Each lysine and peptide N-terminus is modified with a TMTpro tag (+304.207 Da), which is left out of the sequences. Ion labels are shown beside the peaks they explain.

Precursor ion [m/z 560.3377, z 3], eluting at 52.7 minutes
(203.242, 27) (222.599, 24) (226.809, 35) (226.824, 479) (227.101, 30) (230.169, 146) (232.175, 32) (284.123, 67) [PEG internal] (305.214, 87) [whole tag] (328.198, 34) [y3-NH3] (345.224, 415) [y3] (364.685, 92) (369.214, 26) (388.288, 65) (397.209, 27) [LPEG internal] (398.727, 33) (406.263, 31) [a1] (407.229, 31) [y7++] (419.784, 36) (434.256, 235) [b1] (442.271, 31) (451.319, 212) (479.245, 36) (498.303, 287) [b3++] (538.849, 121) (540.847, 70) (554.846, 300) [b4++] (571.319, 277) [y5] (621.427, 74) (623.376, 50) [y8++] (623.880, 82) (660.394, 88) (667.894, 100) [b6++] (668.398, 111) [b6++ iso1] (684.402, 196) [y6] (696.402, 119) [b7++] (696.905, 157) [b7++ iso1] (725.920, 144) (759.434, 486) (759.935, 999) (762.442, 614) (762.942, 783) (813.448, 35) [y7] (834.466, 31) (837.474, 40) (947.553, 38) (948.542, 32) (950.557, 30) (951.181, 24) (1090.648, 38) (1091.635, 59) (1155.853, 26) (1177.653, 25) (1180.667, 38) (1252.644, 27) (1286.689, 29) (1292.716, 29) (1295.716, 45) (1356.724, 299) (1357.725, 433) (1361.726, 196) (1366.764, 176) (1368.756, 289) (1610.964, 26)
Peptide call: EKELPEGLR (prob. 0.99)
Modifications: only the fixed ones
Calculated monoisotopic mass: 1677.9911 Da
Error: +0.1 ppm
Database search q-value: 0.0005
Species: Bdellovibrio bacteriovorus
Order taken from the database: P5-E6, L8-R9

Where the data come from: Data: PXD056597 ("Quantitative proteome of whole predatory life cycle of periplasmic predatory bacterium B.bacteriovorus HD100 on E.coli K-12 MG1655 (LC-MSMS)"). The sample derives from Bdellovibrio bacteriovorus HD100. Conditions of this sample: strain: HD100 and K-12 MG1655; material: cell pellet; genotype: wild type; medium: Ca/HEPES buffer. Proteolytic enzyme: trypsin. MS used: Orbitrap Fusion Lumos.